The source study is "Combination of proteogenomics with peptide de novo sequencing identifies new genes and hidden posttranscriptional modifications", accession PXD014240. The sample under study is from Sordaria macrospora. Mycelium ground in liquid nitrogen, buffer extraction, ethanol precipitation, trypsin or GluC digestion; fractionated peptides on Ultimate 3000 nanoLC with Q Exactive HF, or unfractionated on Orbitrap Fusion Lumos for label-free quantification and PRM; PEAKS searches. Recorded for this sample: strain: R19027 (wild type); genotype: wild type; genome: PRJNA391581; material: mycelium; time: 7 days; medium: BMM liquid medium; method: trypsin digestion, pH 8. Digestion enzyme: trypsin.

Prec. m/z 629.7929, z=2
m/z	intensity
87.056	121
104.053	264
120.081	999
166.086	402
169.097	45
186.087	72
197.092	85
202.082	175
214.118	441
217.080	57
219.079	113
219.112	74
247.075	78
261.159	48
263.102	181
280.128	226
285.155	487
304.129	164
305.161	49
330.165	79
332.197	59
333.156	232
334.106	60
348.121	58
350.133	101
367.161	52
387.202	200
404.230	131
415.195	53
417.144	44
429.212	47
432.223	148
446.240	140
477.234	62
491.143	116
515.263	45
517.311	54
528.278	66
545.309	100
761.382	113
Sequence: VNAFLTDMSNF (confidence 0.99)
Monoisotopic mass: 1257.5700 Da; Explained intensity: 88%; Cleavages seen: 8 of 10; Protein: Uncharacterized protein (SMACR_08484, A0A8S9A3U1); Protein positions: 113-123; Species: Sordaria macrospora; Peptide ends: one end was not made by the enzyme; Residues the ladder does not order: V1-N2, T6-D7
Assignments: N immonium = 87.06, M immonium = 104.05, F immonium = 120.08, y1 = 166.09, int(NA) = 186.09, b2-NH3 = 197.09, int(SN) = 202.08, b2 = 214.12, int(TD) = 217.08, int(MS) = 219.08, int(AF) = 219.11, int(DM) = 247.08, int(FL) = 261.16, y2-NH3 = 263.10, y2 = 280.13, b3 = 285.16, int(LTD) = 330.17, int(AFL) = 332.20, int(NAF) = 333.16, int(DMS) = 334.11, int(TDM) = 348.12, y3-NH3 = 350.13, y3 = 367.16, a4 = 404.23, b4-NH3 = 415.20, b4 = 432.22, int(NAFL) = 446.24, int(FLTD) = 477.23, a5 = 517.31, b5-NH3 = 528.28, b5 = 545.31, b7 = 761.38